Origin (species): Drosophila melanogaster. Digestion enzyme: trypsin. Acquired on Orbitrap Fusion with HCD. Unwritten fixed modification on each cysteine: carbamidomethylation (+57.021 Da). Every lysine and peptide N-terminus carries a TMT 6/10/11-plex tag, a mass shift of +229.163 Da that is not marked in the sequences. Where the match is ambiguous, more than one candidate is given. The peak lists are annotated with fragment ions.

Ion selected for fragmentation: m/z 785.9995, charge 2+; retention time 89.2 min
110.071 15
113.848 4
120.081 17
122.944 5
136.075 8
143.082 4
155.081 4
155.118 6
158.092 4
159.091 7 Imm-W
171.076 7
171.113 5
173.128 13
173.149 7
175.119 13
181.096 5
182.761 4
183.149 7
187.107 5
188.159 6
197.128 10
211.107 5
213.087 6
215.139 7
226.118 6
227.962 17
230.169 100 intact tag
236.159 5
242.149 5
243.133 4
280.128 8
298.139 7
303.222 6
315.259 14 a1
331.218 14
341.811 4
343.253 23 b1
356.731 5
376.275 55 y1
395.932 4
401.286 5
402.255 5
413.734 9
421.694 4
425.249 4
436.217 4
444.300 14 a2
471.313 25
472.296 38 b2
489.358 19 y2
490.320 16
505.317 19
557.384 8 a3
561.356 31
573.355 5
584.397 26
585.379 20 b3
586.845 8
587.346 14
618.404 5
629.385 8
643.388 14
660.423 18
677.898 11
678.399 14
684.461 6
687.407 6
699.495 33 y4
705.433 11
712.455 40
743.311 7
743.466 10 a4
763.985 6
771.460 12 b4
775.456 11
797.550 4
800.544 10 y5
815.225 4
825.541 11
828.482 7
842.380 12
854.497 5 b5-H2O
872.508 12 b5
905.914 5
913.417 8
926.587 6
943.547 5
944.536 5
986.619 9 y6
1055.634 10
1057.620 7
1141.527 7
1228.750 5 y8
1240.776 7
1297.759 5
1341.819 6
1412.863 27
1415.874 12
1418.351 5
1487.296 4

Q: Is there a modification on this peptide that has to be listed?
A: No.

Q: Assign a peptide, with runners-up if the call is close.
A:
1. LEIWTPIIK: 0.99

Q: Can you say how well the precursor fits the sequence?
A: The theoretical value, m/z 786.0023, yields a relative error of -3.5 ppm.

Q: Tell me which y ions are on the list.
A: y1, y2, y4, y5, y6 and y8.